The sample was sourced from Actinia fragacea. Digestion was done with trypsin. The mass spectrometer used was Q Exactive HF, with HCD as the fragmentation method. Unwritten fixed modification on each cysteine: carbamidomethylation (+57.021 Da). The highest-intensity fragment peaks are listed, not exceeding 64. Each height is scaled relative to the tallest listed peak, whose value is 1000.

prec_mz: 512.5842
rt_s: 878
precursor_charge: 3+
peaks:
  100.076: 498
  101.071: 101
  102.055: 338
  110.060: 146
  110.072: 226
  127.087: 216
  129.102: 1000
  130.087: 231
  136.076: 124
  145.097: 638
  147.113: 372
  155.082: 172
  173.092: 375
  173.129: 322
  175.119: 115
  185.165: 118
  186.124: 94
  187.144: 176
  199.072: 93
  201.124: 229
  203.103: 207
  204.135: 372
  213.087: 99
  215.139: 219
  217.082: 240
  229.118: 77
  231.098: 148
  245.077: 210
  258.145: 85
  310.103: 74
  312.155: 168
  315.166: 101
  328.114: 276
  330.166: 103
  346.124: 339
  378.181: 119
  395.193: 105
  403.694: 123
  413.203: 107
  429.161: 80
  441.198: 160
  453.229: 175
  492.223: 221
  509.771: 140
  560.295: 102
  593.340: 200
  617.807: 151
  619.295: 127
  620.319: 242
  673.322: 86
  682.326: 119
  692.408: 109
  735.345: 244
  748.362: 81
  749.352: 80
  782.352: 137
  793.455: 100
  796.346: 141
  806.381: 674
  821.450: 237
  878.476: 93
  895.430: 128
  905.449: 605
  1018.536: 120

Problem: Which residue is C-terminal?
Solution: Lysine, K.

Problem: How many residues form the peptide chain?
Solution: Residues: 14.

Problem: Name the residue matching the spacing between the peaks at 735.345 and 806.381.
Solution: The peaks are 71.036 apart, matching alanine (A) with residue mass 71.037.

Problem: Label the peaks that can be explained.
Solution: immonium E at 102.055; y1-18 at 129.102; y1-17 at 130.087; a2 at 145.097; y1 at 147.113; b2-18 at 155.082; b2 at 173.092; y2-17 at 201.124; DTI-18 internal at 312.155; ADK internal at 315.166; TED-18 internal at 328.114; DTI internal at 330.166; TED internal at 346.124; y3 at 378.181; y7^2 at 403.694; y8^2 at 453.229; y4 at 492.223; y9^2 at 509.771; y10^2 at 560.295; y11^2 at 617.807; y5 at 620.319; y12-18^2 at 673.322; y12^2 at 682.326; y6 at 735.345; y7 at 806.381; y8 at 905.449; y9 at 1018.536

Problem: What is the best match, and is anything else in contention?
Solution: ATEDTIVADKNCAK
Probability correct: 99%
Likely also present: RPLPEVEGK, charge 2, m/z 512.79; its peaks: y2 at 204.135; b5 at 593.340; b6 at 692.408; b7 at 821.450; b8 at 878.476